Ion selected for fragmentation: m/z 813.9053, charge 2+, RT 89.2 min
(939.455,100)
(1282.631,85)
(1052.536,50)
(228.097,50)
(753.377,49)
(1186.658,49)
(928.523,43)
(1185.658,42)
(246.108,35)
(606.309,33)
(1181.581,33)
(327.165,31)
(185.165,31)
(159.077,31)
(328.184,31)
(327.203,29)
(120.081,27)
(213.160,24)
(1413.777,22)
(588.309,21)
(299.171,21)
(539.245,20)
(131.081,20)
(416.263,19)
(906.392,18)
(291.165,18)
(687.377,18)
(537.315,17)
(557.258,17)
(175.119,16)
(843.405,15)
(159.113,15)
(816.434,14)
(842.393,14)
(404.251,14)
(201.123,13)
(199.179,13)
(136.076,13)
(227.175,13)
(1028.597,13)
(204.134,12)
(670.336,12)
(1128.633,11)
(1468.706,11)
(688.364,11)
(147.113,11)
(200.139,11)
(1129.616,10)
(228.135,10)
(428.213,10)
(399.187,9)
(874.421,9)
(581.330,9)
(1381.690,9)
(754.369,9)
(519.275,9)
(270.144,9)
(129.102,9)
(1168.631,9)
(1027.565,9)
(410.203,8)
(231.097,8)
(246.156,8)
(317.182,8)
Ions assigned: y(8) = 939.455 | y(11) = 1282.631 | y(9) = 1052.536 | b(3)-H2O = 228.097 | y(7) = 753.377 | b(3) = 246.108 | y(6) = 606.309 | y(10) = 1181.581 | b(4)-H2O = 327.165 | b(2) = 159.077 | imm. F = 120.081 | a(2) = 131.081 | y(3) = 291.165 | b(6)-H2O = 557.258 | y(4) = 404.251 | VT internal = 201.123 | y(2) = 204.134 | b(7)-H2O = 670.336 | y(1) = 147.113 | b(5)-H2O = 428.213 | b(8) = 874.421 | y(12) = 1381.690 | y(5) = 519.275 | y(1)-H2O = 129.102 | TE internal = 231.097
Call: SASVTEIWFSDLSGK
Est. probability: 0.99
PTMs: none | Chemical formula: C73H111N17O25 | Calculated mass: 1625.7937 Da | Error: +1.4 ppm | Intensity explained: 51% | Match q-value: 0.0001
Probable co-eluting peptide: IVNIGTVLQVGDGIAR/2 at m/z 812.97, with y(1) = 175.119 | b(2) = 213.160 | y(2) = 246.156 | b(3) = 327.203 | y(4) = 416.263 | y(6) = 588.309 | y(7) = 687.377 | y(9) = 928.523 | y(11) = 1128.633 | y(12) = 1185.658

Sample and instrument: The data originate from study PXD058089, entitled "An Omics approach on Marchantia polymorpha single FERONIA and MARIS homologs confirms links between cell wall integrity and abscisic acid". The sample originates from Marchantia polymorpha. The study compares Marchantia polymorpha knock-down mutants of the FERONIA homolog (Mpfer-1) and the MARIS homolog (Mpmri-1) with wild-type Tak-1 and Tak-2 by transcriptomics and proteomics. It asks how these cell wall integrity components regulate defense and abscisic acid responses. Sample conditions: run type: fraction series; material: thallus with rhizoids; pooled conditions: Tak-1, Tak-2, Mpfer-1, Mpmri-1; extract: strong cation exchange fractionation; fraction: SCX fraction 7. For digestion, trypsin was used. Acquisition: HCD on Q Exactive Plus.